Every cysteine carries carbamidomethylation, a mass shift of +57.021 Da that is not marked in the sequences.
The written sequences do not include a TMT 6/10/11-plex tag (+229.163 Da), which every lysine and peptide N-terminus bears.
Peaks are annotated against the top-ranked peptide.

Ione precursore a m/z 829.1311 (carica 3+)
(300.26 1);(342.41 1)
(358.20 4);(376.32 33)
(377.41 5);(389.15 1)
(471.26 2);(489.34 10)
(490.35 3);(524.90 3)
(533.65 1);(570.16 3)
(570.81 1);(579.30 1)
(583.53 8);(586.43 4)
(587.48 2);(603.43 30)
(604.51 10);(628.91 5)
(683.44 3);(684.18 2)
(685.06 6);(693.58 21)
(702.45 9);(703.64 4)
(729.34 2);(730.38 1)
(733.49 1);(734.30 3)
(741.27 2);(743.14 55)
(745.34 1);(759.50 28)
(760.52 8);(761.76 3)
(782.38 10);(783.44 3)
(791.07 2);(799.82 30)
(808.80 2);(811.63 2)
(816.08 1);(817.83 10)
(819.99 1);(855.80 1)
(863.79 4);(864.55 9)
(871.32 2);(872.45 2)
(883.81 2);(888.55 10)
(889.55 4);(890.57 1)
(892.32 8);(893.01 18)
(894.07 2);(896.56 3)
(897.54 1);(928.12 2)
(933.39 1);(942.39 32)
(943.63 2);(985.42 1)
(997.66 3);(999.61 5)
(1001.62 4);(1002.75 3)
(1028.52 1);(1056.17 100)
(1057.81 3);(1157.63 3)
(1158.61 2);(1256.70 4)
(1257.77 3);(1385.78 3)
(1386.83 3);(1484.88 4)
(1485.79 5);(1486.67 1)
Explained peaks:
| m/z | ion |
|---|---|
| 376.32 | y1 +K |
| 489.34 | y2 +I |
| 603.43 | y3 +N |
| 702.45 | y4 +V |
| 759.50 | y5 +G |
| 888.55 | y6 +E |
| 1001.62 | y7 +L |
| 358.20 | b1 +Q |
| 683.44 | b4 +PDL |
| 782.38 | b5 +V |
| 896.56 | b6 +N |
| 997.66 | b7 +T |
| 1157.63 | b8 +C |
| 1256.70 | b9 +V |
| 628.91 | b9 2+ |
| 1385.78 | b10 +E |
| 693.58 | b10 2+ |
| 1484.88 | b11 +V |
| 743.14 | b11 2+ |
| 799.82 | b12 2+ +L |
| 942.39 | b15 2+ +EGV |
| 586.43 | y3-NH3 |
| 377.41 | y1 isotope |
| 490.35 | y2 isotope |
| 587.48 | y3-NH3 isotope |
| 604.51 | y3 isotope |
| 703.64 | y4 isotope |
| 760.52 | y5 isotope |
| 783.44 | b5 isotope |
| 889.55 | y6 isotope |
| 897.54 | b6 isotope |
| 1002.75 | y7 isotope |
| 1158.61 | b8 isotope |
| 1257.77 | b9 isotope |
| 1386.83 | b10 isotope |
Top hit: QPDLVNTCVEVLEGVNIK
How sure: confident
PTMs: only the fixed ones
Theoretical neutral mass: 2484.3664 Da
Mass error: +2.1 ppm
Explained intensity: 61%
Protein match: arginine--tRNA ligase (PAPYR_3916, A0ABQ8UKX4)
Neutral mass: 2484.371 Da

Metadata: Organism: Paratrimastix pyriformis. Conditions of this sample: material: cells; tmt channels: differential centrifugation subcellular fractions (LOPIT). Enzyme: trypsin. Instrument and fragmentation method: Orbitrap Fusion, CID. Fragment tolerance: 0.5 m/z.